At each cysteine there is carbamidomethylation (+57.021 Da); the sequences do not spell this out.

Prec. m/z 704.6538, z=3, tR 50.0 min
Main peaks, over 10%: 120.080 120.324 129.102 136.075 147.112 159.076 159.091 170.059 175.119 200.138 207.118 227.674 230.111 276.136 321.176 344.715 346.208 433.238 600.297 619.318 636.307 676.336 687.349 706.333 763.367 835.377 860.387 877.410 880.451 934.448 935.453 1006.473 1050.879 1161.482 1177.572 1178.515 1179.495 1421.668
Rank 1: M[Oxidation]KPWFEVGDENSGWSAQK (0.99)
Modified residues: oxidation on M1
Intensity explained: 62%
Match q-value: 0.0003
Neutral mass: 2110.940 Da
Assignments: b6 = 835.377; y7 = 763.367; y1-H2O = 129.102; y4 = 433.238; y8 = 877.410; y6 = 676.336; y11 = 1178.515; imm(F) = 120.080; y9 = 1006.473; y11-NH3 = 1161.482; y5 = 619.318; b7 iso1 = 935.453; b7 = 934.448; b2 = 276.136; y3 = 346.208; y8-NH3 = 860.387; internal SA = 159.076; b5 = 706.333; imm(W) = 159.091; y1 = 147.112

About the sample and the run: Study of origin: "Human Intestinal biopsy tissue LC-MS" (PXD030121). Source species: Homo sapiens. Sample details: material: colon biopsy tissue; clinical group: severe ulcerative colitis; treatment: none (no infliximab history). Digest: trypsin. Instrument and fragmentation method: Orbitrap Exploris 480, HCD.